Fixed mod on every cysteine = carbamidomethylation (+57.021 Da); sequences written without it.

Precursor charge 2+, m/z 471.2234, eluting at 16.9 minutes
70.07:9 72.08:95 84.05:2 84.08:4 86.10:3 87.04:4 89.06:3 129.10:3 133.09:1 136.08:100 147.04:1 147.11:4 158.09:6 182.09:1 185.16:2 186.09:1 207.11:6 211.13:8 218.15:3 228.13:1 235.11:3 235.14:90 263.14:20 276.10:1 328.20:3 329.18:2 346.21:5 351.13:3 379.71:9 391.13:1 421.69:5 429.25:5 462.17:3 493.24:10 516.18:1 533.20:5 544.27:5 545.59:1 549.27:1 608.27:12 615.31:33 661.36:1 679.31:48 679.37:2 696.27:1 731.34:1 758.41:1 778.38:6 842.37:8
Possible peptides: {"VYADM[+15.9949]QAK": "99%"}
PTMs: oxidation on M5
Formula: C40H64N10O14S
Calculated mass: 940.4324 Da
Matched intensity: 88%
Cleavages seen: 7 of 7
Protein: Chaperone protein DnaK (dnaK, Q0K757)
Protein's organism: Cupriavidus necator
Observed mass: 940.432 Da
Fragment ions:
- immonium V, 72.08
- immonium Q-NH3, 84.05
- immonium K-NH3, 84.08
- y1-H2O+, 129.10
- immonium Y, 136.08
- y1+, 147.11
- internal YA-CO, 207.11
- y2+, 218.15
- internal YA, 235.11
- a2+, 235.14
- b2+, 263.14
- internal M[+15.9949]Q, 276.10
- y3-H2O+, 328.20
- y3-NH3+, 329.18
- y3+, 346.21
- internal DM[+15.9949]Q, 391.13
- y7++, 421.69
- y4-CH4SO+, 429.25
- internal ADM[+15.9949]Q, 462.17
- y4+, 493.24
- y5-CH4SO+, 544.27
- y5+, 608.27
- y6-CH4SO+, 615.31
- y6+, 679.31
- b7-CH4SO+, 731.34
- y7-CH4SO+, 778.38
- y7+, 842.37

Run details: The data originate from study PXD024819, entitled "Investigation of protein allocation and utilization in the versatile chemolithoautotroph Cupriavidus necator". Sample source (organism): Cupriavidus necator H16. Experimental condition: strain: H16 (DSM 428); genome: GCA_000009285.2; material: whole cells; setting: chemostat steady state; medium: minimal medium, ammonium limitation (fructose carbon source); dilution rate: 0.20 per hour. The digestion used trypsin. Peptides were fragmented with HCD and the spectra were recorded on Q Exactive HF.